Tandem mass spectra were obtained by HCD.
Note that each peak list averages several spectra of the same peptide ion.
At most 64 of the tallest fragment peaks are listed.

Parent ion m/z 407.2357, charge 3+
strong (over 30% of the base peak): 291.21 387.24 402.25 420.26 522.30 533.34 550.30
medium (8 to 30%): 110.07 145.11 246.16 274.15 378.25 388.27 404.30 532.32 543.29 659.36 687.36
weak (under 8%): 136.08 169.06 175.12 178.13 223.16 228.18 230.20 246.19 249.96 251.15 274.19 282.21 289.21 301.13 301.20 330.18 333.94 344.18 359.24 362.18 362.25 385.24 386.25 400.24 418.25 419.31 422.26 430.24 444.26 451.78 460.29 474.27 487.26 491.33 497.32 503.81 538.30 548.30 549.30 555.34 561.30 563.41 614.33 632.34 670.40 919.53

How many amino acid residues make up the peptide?
The peptide has 7 residues.

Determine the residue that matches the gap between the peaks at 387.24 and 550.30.
The gap equals 163.06 and corresponds to tyrosine (Y), which has a residue mass of 163.06.

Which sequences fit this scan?
(itraq4)-ELYHIEK(itraq4)
Conf.: 0.99

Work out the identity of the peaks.
m/z 402.25: y2-H2O
m/z 291.21: y1
m/z 550.30: b3
m/z 420.26: y2
m/z 533.34: y3
m/z 522.30: a3
m/z 387.24: b2
m/z 145.11: cleaved tag
m/z 274.15: b1
m/z 110.07: immonium H
m/z 659.36: a4
m/z 687.36: b4
m/z 246.16: a1
m/z 274.19: y1-NH3
m/z 670.40: y4
m/z 136.08: immonium Y
m/z 223.16: int HI-CO
m/z 359.24: a2
m/z 251.15: int HI
m/z 344.18: b4^2+
m/z 301.13: int YH

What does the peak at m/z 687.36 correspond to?
The ion observed at m/z 687.36 is b4. It represents the first 4 residues (ELYH), charge 1+.